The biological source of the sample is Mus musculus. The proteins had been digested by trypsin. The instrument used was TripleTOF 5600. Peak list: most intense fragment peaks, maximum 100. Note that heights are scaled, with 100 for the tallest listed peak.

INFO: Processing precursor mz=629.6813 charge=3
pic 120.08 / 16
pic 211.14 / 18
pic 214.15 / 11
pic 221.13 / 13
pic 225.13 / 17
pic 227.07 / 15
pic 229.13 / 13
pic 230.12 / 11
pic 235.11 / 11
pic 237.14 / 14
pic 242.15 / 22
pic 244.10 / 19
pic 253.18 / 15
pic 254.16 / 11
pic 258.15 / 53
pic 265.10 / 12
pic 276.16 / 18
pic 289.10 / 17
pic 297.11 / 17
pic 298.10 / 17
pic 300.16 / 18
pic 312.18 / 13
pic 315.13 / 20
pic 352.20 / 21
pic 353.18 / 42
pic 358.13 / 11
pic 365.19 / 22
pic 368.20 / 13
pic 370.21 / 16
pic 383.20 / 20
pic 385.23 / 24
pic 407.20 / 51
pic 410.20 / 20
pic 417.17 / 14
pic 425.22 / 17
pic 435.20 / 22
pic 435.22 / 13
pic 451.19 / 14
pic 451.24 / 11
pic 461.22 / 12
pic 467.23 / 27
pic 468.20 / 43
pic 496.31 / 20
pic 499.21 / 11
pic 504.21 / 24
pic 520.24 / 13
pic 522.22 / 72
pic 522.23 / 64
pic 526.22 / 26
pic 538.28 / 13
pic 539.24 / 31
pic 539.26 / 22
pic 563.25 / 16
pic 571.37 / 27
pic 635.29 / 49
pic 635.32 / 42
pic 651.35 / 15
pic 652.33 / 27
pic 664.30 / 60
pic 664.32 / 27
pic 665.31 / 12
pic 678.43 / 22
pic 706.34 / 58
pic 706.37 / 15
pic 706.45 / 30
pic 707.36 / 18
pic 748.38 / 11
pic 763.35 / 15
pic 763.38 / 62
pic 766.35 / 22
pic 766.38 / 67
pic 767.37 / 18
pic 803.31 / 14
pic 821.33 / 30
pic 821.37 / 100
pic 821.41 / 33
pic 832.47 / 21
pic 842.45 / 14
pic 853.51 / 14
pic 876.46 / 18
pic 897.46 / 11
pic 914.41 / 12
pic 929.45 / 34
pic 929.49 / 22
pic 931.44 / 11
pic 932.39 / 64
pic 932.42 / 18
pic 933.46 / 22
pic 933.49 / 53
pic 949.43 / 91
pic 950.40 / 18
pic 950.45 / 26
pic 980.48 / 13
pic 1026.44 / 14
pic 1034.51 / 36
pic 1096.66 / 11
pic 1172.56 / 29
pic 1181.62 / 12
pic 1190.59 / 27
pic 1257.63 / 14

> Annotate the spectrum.
435.20 -> y(3) +C[+57.0215]QK, 563.25 -> y(4) +Q, 664.30 -> y(5) +T, 763.38 -> y(6) +V, 876.46 -> y(7) +L, 933.49 -> y(8) +G, 1034.51 -> y(9) +T, 1181.62 -> y(10) +F, 254.16 -> b(2) +RP, 368.20 -> b(3) +N, 496.31 -> b(4) +K, 706.45 -> b(6) +PL, 853.51 -> b(7) +F, 258.15 -> y(2)-NH3, 237.14 -> b(2)-NH3

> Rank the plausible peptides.
RPNKPLFTGLVTQC[+57.0215]QK
P(correct): 99%

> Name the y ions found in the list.
y3, y4, y5, y6, y7, y8, y9 and y10.

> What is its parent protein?
NAD(P)H-hydrate epimerase (Naxe, Q8K4Z3), residues 139 to 154.